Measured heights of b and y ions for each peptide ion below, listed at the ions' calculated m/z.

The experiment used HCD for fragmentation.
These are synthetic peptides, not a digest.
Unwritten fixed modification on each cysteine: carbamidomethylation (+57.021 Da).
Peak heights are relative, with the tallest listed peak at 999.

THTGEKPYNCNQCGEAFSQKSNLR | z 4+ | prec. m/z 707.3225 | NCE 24
    175.119 30 y1
    239.114 742 b2
    340.162 122 b3
    402.246 19 y3
    416.735 42 y7++
    489.278 95 y4
    490.270 50 y8++
    525.788 83 y9++
    594.759 29 b10++
    600.270 26 y15+++
    616.586 17 b16+++
    617.373 46 y5
    618.820 39 y11++
    638.284 20 y16+++
    654.321 35 b6
    698.836 467 y12++
    715.810 48 b12++
    724.990 54 y18+++
    745.432 38 y6
    762.865 64 y13++
    767.688 40 y19+++
    795.825 24 b13++
    819.886 55 y14++
    829.710 189 y21+++
    832.464 92 y7
    863.392 999 y22+++
    888.857 70 b15++
    899.902 52 y15++
    914.437 18 b8
    924.375 46 b16++
    956.923 36 y16++
    979.532 39 y8
    997.910 19 b17++
    1050.569 17 y9
    1086.981 54 y18++

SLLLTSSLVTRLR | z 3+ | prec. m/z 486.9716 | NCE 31
    175.119 97 y1
    201.123 362 b2
    314.207 96 b3
    422.772 34 y7++
    466.288 140 y8++
    516.812 658 y9++
    573.354 938 y10++
    629.896 999 y11++
    914.556 36 b9
    1015.603 63 b10
    1032.616 21 y9

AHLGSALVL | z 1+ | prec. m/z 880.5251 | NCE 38
    209.103 999 b2
    322.187 358 b3
    379.209 70 b4
    466.241 101 b5
    537.278 192 b6
    650.362 96 b7
    749.430 32 b8

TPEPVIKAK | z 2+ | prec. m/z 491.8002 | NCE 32
    147.113 82 y1
    199.108 502 b2
    218.150 100 y2
    279.702 5 y5++
    328.150 225 b3
    328.229 194 y6++
    346.245 142 y3
    392.750 12 y7++
    418.747 7 b8++
    425.203 7 b4
    441.276 397 y8++
    459.329 108 y4
    524.271 27 b5
    558.397 54 y5
    637.356 18 b6
    655.450 999 y6
    765.451 11 b7
    784.493 180 y7
    836.488 15 b8
    881.545 54 y8

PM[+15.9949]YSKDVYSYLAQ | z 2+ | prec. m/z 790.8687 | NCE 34
    147.076 999 y1
    218.114 883 y2
    245.095 411 b2
    331.198 72 y3
    369.660 32 b6++
    408.159 153 b3
    419.194 35 b7++
    495.191 111 b4
    500.726 44 b8++
    543.777 16 y9++
    544.242 82 b9++
    587.293 16 y10++
    623.286 88 b5
    625.774 71 b10++
    668.825 24 y11++
    682.316 13 b11++
    738.313 175 b6
    837.381 135 b7
    1000.444 75 b8
    1086.547 8 y9
    1087.476 113 b9
    1173.579 8 y10
    1250.540 85 b10
    1336.642 14 y11
    1363.624 26 b11
    1434.661 13 b12